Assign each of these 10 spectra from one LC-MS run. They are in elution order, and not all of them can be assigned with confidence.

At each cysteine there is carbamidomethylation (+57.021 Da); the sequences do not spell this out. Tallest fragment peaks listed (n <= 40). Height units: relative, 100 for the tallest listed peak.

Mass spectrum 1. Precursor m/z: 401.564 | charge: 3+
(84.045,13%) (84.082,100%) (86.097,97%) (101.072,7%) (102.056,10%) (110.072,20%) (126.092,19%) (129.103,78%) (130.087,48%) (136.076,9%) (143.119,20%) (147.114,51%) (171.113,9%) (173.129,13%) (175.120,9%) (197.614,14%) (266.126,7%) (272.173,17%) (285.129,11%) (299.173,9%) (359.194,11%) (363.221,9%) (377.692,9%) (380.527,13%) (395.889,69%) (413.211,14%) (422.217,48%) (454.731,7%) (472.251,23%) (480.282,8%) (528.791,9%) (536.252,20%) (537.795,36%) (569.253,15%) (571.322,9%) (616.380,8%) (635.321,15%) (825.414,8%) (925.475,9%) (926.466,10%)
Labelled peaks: 147.114 = y1 +K, 480.282 = y8^2+, 537.795 = y9^2+ +D, 472.251 = b8^2+, 528.791 = b9^2+ +I, 129.103 = y1-18, 130.087 = y1-17, 377.692 = b6-17^2+, 825.414 = b7-17, 413.211 = b7-17^2+, 925.475 = b8-18, 926.466 = b8-17, 395.889 = precursor-17^3+, 84.045 = imm(E-18), 84.082 = imm(K-17), 86.097 = imm(L/I), 102.056 = imm(E)
Sequence: KDRELEATIK
Probability: 0.90
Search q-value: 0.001

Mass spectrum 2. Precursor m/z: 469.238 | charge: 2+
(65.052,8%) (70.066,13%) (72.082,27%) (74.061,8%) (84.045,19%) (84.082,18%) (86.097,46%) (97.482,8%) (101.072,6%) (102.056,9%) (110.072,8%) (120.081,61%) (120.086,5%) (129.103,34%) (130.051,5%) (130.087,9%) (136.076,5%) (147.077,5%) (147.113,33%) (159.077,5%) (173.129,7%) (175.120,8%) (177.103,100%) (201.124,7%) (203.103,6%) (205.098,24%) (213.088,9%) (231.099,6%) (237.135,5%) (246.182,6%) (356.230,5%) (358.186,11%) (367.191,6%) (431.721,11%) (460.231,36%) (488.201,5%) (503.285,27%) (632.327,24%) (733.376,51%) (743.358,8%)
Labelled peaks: 147.113 = y1 +K, 246.182 = y2 +V, 503.285 = y4 +EQ, 632.327 = y5 +E, 733.376 = y6 +T, 367.191 = y6^2+, 205.098 = b2 +GF, 129.103 = y1-18, 130.087 = y1-17, 356.230 = y3-18, 358.186 = y6-18^2+, 431.721 = y7-18^2+, 177.103 = a2, 460.231 = precursor-18^2+, 203.103 = internal TE-28, 213.088 = internal TE-18, 231.099 = internal TE, 488.201 = internal TEEQ, 72.082 = imm(V), 74.061 = imm(T), 84.045 = imm(E-18), 84.082 = imm(K-17), 101.072 = imm(Q), 102.056 = imm(E), 120.081 = imm(F)
Sequence: GFTEEQVK
Probability: 0.85
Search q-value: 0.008

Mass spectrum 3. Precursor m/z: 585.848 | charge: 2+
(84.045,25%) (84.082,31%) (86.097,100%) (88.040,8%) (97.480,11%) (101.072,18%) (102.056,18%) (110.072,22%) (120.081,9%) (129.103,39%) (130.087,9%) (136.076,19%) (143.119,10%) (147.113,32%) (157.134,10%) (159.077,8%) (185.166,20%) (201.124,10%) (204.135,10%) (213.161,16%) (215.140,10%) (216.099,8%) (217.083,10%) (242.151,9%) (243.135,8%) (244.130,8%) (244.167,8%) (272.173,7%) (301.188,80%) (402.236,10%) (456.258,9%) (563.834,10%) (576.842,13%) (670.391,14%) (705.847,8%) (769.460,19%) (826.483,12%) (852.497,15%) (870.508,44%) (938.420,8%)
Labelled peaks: 147.113 = y1 +K, 204.135 = y2 +G, 301.188 = b3 +KTA, 402.236 = b4 +T, 769.460 = b8, 870.508 = b9 +T, 129.103 = y1-18, 130.087 = y1-17, 852.497 = b9-18, 576.842 = precursor-18^2+, 84.082 = imm(K-17)
Sequence: KTATPAKATPGK
Probability: 0.99
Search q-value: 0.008

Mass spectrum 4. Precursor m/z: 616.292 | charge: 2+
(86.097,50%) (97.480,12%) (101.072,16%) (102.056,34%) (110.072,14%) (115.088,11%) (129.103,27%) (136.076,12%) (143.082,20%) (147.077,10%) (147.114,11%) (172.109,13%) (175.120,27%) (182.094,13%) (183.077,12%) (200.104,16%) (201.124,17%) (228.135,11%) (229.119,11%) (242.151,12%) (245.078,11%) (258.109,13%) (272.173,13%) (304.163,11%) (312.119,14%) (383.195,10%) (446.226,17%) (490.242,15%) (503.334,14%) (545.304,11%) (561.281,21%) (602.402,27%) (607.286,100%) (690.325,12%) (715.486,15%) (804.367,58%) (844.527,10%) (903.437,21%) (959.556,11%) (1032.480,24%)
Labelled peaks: 175.120 = y1 +R, 304.163 = y2 +E, 490.242 = y3 +W, 561.281 = y4 +A, 690.325 = y5 +E, 804.367 = y6 +N, 903.437 = y7 +V, 1032.480 = y8 +E, 200.104 = b2 +QA, 182.094 = b2-18, 183.077 = b2-17, 312.119 = b3-17, 101.072 = a1, 172.109 = a2, 607.286 = precursor-18^2+, 201.124 = internal EV-28, 229.119 = internal EV, 102.056 = imm(E)
Sequence: QAEVNEAWER
Probability: 0.99
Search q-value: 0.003

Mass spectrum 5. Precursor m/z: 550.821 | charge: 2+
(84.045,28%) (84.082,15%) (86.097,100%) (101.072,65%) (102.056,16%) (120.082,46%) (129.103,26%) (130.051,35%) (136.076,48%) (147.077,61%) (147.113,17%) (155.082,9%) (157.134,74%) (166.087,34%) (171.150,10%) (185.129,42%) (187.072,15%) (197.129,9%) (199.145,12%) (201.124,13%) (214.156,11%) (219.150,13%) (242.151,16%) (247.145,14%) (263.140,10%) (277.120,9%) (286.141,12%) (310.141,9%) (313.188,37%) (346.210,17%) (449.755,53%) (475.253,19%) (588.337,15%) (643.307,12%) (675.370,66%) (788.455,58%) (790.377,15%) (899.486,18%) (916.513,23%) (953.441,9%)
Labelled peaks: 147.113 = y1 +K, 346.210 = y3 +AQ, 475.253 = y4 +E, 588.337 = y5 +L, 675.370 = y6 +S, 788.455 = y7 +I, 916.513 = y8 +Q, 185.129 = b2 +AL, 313.188 = b3 +Q, 129.103 = y1-18, 899.486 = y8-17, 449.755 = y8-18^2+, 157.134 = a2, 201.124 = internal IS, 214.156 = internal LQ-28, 242.151 = internal LQ, 84.045 = imm(E-18), 84.082 = imm(K-17), 86.097 = imm(L/I), 101.072 = imm(Q), 102.056 = imm(E)
Sequence: ALQISLEAQK
Probability: 0.98
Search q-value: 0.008

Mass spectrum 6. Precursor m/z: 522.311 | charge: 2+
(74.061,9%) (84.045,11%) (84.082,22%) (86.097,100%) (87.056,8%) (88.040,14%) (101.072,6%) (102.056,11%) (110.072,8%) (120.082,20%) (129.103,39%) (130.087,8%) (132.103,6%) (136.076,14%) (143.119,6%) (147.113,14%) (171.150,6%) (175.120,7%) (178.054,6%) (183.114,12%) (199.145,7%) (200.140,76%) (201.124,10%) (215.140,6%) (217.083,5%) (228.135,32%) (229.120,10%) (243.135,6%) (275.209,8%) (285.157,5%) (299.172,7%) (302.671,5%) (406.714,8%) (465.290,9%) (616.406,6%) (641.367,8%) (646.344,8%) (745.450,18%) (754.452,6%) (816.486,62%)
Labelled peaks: 147.113 = y1 +K, 275.209 = y2 +K, 616.406 = y5 +DIL, 745.450 = y6 +E, 816.486 = y7 +A, 465.290 = y8^2+ +L, 228.135 = b2 +NL, 299.172 = b3 +A, 129.103 = y1-18, 130.087 = y1-17, 87.056 = a1, 200.140 = a2, 201.124 = internal DI-28, 229.120 = internal DI, 84.045 = imm(E-18), 84.082 = imm(K-17), 86.097 = imm(L/I), 88.040 = imm(D), 102.056 = imm(E)
Sequence: NLAEDILKK
Probability: 0.90
Lower-ranked matches: NIAEDLIKK, probability 0.10
The I/L forms fit the peaks equally well.

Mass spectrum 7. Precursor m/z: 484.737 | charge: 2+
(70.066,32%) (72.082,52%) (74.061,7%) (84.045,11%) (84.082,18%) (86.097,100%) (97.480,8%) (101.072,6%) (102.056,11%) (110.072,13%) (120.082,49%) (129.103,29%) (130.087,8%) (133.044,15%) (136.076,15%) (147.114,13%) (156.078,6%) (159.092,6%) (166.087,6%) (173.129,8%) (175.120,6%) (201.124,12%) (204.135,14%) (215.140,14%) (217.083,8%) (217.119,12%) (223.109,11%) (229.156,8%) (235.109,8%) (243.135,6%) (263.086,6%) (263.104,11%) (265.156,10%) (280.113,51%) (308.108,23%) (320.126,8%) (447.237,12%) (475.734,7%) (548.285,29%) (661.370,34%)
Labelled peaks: 147.114 = y1 +K, 204.135 = y2 +G, 447.237 = y4 +GW, 548.285 = y5 +T, 661.370 = y6 +I, 308.108 = b2 +CF, 129.103 = y1-18, 130.087 = y1-17, 133.044 = a1, 280.113 = a2, 475.734 = precursor-18^2+, 215.140 = internal IT, 74.061 = imm(T), 84.082 = imm(K-17), 86.097 = imm(L/I), 120.082 = imm(F), 159.092 = imm(W)
Sequence: CFITGWGK
Probability: 0.85
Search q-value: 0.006

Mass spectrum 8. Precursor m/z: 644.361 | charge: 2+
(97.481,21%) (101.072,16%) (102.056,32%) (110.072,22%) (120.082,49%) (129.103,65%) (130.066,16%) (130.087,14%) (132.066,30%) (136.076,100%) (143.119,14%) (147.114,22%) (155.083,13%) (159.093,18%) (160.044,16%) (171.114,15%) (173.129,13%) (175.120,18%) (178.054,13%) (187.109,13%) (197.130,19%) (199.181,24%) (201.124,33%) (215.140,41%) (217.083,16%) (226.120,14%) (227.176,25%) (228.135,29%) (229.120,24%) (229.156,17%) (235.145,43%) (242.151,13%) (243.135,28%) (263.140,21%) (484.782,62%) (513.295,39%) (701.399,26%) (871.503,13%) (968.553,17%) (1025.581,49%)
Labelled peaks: 175.120 = y1 +R, 701.399 = y6, 871.503 = y8 +GL, 968.553 = y9 +P, 484.782 = y9^2+, 1025.581 = y10 +G, 513.295 = y10^2+, 263.140 = b2 +VY, 235.145 = a2, 102.056 = imm(E), 136.076 = imm(Y)
Sequence: VYGPGLENGLLR
Probability: 0.80

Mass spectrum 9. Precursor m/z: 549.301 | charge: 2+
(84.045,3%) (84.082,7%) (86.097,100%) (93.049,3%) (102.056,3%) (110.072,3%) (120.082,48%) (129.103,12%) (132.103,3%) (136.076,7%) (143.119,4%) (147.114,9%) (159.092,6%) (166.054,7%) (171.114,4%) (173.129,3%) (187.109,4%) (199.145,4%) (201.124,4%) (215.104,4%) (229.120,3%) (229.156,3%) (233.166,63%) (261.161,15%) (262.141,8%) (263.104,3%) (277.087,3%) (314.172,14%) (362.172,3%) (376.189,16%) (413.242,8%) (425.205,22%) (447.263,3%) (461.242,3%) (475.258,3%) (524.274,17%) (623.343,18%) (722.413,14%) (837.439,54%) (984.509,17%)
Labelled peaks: 147.114 = y1 +K, 262.141 = y2 +D, 425.205 = y3 +Y, 524.274 = y4 +V, 623.343 = y5 +V, 722.413 = y6 +V, 837.439 = y7 +D, 984.509 = y8 +F, 261.161 = b2 +LF, 376.189 = b3 +D, 475.258 = b4 +V, 129.103 = y1-18, 233.166 = a2, 447.263 = a4, 187.109 = internal DV-28, 199.145 = internal VV, 215.104 = internal DV, 263.104 = internal FD, 314.172 = internal DVV, 362.172 = internal FDV, 413.242 = internal DVVV, 461.242 = internal FDVV, 84.082 = imm(K-17), 86.097 = imm(L/I), 120.082 = imm(F), 136.076 = imm(Y)
Sequence: LFDVVVYDK
Probability: 0.99
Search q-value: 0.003

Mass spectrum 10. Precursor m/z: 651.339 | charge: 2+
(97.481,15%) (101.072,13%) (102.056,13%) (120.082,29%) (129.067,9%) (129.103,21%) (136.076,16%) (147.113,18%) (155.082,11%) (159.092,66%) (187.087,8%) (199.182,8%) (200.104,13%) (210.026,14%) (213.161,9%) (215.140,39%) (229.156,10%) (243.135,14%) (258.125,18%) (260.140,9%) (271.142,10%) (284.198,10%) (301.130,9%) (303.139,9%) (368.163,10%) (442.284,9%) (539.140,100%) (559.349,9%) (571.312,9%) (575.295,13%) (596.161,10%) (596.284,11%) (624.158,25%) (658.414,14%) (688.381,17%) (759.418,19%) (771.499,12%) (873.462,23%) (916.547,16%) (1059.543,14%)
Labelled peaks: -
Sequence: no confident match

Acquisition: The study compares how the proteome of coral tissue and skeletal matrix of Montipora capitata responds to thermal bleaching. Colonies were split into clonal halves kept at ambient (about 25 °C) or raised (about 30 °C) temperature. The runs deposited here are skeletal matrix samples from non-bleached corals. Recorded for this sample: organism: Montipora capitata; material: skeletal matrix; treatment: non-bleached. Proteolytic enzyme: trypsin. MS2 spectra: HCD, acquired on Q Exactive.